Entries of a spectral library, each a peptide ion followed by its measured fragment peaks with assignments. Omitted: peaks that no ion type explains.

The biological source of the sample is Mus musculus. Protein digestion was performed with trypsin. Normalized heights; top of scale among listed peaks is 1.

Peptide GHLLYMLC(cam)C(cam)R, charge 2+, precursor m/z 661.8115
- 110.071 -> I=0.234 "imm(H)"
- 136.076 -> I=0.255 "imm(Y)"
- 167.094 -> I=0.157 "a2"
- 175.119 -> I=0.234 "y1"
- 195.088 -> I=1.000 "b2"
- 308.171 -> I=0.677 "b3"
- 421.255 -> I=0.095 "b4"
- 608.263 -> I=0.094 "y4"
- 739.302 -> I=0.212 "y5"
- 902.365 -> I=0.533 "y6"
- 1015.448 -> I=0.533 "y7"
- 1128.533 -> I=0.548 "y8"
Chance of being right: 99%

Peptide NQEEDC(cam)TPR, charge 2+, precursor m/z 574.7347
- 101.071 -> I=0.255 "imm(Q)"
- 102.055 -> I=0.160 "imm(E)"
- 175.119 -> I=0.244 "y1"
- 226.082 -> I=0.399 "b2-NH3"
- 243.108 -> I=0.275 "b2"
- 255.145 -> I=0.210 "y2-NH3"
- 272.172 -> I=0.547 "y2"
- 373.219 -> I=0.181 "y3"
- 508.708 -> I=0.223 "y8-H2O 2+"
- 533.248 -> I=0.507 "y4"
- 648.274 -> I=0.451 "y5"
- 759.306 -> I=0.153 "y6-H2O"
- 777.317 -> I=0.774 "y6"
- 906.359 -> I=1.000 "y7"
Chance of being right: 99%

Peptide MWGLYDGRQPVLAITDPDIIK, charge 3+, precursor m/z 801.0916
- 104.053 -> I=0.221 "imm(M)"
- 129.102 -> I=0.065 "y1-H2O"
- 136.076 -> I=0.067 "imm(Y)"
- 147.113 -> I=0.123 "y1"
- 159.091 -> I=0.189 "imm(W)"
- 213.087 -> I=0.150 "internal DP"
- 244.108 -> I=0.071 "internal WG"
- 260.196 -> I=0.163 "y2"
- 290.132 -> I=0.788 "a2"
- 318.126 -> I=0.403 "b2"
- 326.171 -> I=0.200 "internal PDI"
- 373.281 -> I=0.102 "y3"
- 375.148 -> I=0.446 "b3"
- 439.256 -> I=0.088 "internal PDII"
- 554.255 -> I=0.079 "b9 2+"
- 585.360 -> I=1.000 "y5"
- 700.385 -> I=0.080 "y6"
- 818.476 -> I=0.143 "y15 2+"
- 875.985 -> I=0.081 "y16 2+"
- 914.518 -> I=0.153 "y8"
- 957.520 -> I=0.188 "y17 2+"
- 985.556 -> I=0.217 "y9"
- 1042.571 -> I=0.411 "y19 2+"
- 1098.639 -> I=0.196 "y10"
- 1107.502 -> I=0.102 "b9"
Chance of being right: 99%